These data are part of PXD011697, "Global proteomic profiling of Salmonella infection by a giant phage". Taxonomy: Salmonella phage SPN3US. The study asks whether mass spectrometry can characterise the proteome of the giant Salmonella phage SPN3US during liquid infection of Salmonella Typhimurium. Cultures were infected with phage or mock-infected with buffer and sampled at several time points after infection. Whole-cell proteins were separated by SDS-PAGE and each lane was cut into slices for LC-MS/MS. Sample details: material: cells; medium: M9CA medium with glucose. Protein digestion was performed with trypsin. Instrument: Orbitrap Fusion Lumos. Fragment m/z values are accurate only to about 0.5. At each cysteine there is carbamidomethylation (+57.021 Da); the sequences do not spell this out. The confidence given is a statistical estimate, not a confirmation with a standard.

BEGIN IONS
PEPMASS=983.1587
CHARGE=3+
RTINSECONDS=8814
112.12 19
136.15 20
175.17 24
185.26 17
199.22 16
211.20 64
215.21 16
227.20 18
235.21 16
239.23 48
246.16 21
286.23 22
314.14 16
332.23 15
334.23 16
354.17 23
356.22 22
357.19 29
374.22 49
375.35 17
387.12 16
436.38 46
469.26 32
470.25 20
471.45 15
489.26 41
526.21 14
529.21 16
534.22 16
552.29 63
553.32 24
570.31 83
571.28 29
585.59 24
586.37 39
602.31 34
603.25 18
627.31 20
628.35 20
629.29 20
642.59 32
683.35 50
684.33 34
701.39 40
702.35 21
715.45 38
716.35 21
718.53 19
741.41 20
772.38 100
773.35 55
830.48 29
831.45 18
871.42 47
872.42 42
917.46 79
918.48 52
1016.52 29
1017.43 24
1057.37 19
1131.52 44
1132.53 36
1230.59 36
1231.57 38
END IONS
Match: (+26)-VLDDTMAVADILTSM(ox)VVDVSDLLDQAR
ID confidence: fairly high
Competing matches: none
Modifications: an acetaldehyde adduct on the N-terminus and oxidation on M15
Theoretical neutral mass: 2946.4566 Da
Cleavages seen: 19 of 26
Order not shown by the fragments: V1-L2, A9-D10, I11-V16
Fragment assignments:
175.17 → y1
246.16 → y2
374.22 → y3
489.26 → y4
602.31 → y5
715.45 → y6
830.48 → y7
917.46 → y8
1016.52 → y9
1131.52 → y10
1230.59 → y11
239.23 → b2
354.17 → b3
469.26 → b4
570.31 → b5
701.39 → b6
772.38 → b7
871.42 → b8
1057.37 → b10
356.22 → y3-H2O
357.19 → y3-NH3
552.29 → b5-H2O
683.35 → b6-H2O
211.20 → a2
375.35 → y3 isotope
553.32 → b5-H2O isotope
571.28 → b5 isotope
603.25 → y5 isotope
702.35 → b6 isotope
716.35 → y6 isotope
773.35 → b7 isotope
831.45 → y7 isotope
918.48 → y8 isotope
1132.53 → y10 isotope